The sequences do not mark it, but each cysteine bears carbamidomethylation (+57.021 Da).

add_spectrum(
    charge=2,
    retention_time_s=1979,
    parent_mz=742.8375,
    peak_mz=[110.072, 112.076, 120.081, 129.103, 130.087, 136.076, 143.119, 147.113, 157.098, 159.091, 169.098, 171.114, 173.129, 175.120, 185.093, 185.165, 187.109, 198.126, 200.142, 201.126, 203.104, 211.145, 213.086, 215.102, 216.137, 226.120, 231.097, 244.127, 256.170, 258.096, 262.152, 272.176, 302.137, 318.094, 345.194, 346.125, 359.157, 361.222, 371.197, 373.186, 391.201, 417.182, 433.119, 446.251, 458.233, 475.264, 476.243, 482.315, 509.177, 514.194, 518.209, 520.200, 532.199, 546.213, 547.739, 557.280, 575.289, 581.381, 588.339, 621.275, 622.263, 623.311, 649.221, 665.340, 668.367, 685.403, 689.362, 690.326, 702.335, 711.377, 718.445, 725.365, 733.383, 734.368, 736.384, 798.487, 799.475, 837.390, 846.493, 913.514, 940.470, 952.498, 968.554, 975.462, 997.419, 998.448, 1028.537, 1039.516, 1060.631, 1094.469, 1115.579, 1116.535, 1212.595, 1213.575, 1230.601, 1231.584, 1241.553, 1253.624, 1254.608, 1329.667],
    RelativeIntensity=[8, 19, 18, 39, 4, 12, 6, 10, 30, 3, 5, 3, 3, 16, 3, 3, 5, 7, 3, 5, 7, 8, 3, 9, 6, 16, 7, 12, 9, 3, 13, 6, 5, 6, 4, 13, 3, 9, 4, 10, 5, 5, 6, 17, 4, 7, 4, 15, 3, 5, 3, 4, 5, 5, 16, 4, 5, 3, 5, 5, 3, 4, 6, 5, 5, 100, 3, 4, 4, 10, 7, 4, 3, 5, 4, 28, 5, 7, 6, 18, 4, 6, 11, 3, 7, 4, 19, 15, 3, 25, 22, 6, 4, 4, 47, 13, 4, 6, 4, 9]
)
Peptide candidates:
1) K(fo)SFPCFDEPAMK (probable, 90%)
Mods: formylation on K1 | Formula: C66H97N15O20S2 | Calculated mass: 1483.6476 Da | Precursor mass error: +8.7 ppm | Share of listed intensity explained: 23% | Bond coverage: 8 of 11 | Protein match: Aminopeptidase N (ANPEP, P15144) | Species: Homo sapiens | Measured neutral mass: 1483.660 Da | Residues the ladder does not order: K1-S2, P9-M11
Marked peaks: 120.081 is imm(F), 129.103 is a1, 130.087 is y1-17, 147.113 is y1, 216.137 is a2, 226.120 is b2-18, 244.127 is b2, 373.186 is b3-18, 391.201 is b3, 446.251 is y4, 547.739 is y9(2+), 557.280 is y5-18, 575.289 is y5, 621.275 is y10(2+), 690.326 is y6, 837.390 is y7, 997.419 is y8, 1094.469 is y9, 1241.553 is y10

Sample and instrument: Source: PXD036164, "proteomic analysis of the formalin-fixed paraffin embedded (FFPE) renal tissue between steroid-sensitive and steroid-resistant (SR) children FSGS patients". Organism of origin: Homo sapiens. Conditions of this sample: material: kidney biopsy, formalin-fixed paraffin-embedded; clinical group: focal segmental glomerulosclerosis (children). Peptides were generated by digestion with trypsin. Instrument = Q Exactive HF; fragmentation = HCD.